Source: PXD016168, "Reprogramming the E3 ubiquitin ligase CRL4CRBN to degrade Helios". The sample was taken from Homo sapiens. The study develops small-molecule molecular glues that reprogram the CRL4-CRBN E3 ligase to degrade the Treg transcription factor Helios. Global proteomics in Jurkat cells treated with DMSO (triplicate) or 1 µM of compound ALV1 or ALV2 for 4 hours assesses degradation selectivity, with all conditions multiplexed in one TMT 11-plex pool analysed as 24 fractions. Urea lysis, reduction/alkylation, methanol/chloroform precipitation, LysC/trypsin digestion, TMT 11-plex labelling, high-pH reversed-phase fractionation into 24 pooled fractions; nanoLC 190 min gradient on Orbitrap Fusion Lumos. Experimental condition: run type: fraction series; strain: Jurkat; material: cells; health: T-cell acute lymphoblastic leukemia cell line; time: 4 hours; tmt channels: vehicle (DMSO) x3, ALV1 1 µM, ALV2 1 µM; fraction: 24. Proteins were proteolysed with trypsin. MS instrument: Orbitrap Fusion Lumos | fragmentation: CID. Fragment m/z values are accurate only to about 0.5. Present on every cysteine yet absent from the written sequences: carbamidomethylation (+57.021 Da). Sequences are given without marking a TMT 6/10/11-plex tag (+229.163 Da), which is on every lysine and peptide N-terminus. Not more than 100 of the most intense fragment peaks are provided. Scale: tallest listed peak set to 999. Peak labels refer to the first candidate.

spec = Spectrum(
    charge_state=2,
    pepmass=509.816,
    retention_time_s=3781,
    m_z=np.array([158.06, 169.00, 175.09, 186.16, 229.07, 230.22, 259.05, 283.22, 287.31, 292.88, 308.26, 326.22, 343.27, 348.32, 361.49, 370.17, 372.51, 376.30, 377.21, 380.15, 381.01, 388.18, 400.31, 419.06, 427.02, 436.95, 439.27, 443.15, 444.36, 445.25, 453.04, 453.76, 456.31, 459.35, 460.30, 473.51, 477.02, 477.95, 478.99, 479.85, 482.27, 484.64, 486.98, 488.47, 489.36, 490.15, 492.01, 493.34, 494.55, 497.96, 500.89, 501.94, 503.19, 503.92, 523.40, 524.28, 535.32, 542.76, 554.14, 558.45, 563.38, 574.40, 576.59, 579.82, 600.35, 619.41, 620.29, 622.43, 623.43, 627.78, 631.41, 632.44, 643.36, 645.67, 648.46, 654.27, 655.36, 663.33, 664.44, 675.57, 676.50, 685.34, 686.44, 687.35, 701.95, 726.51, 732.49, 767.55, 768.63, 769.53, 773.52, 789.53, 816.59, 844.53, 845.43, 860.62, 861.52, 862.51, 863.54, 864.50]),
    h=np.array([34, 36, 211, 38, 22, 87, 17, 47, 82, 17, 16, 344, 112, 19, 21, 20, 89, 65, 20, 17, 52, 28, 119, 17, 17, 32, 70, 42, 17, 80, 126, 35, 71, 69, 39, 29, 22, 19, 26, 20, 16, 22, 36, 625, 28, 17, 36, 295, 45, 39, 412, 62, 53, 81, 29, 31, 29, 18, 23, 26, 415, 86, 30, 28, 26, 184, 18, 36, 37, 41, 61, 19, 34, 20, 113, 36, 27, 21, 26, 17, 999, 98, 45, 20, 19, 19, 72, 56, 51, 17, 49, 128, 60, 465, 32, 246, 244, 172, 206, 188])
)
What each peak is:
y1	175.09
y3	343.27
y4	456.31
y5	619.41
y6	732.49
b1	287.31
b2	400.31
b3	563.38
b4	676.50
b5	773.52
b6	844.53
y3-NH3	326.22
y4-NH3	439.27
a3	535.32
a4	648.46
a6	816.59
parent-H2O(2+)	500.89
y5 13C	620.29
b6 13C	845.43
Best hit: GLYIPAR
Match confidence: 99%
Formula: C45[13C]4H80N11[15N]O11
Calculated mass: 1017.6174 Da
Intensity explained: 45%
Backbone bonds with an ion: 6 of 6
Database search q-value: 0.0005
Protein: Intraflagellar transport protein 122 homolog (IFT122, Q9HBG6)
Precursor neutral mass: 1017.617 Da
Stretches of unproven order: none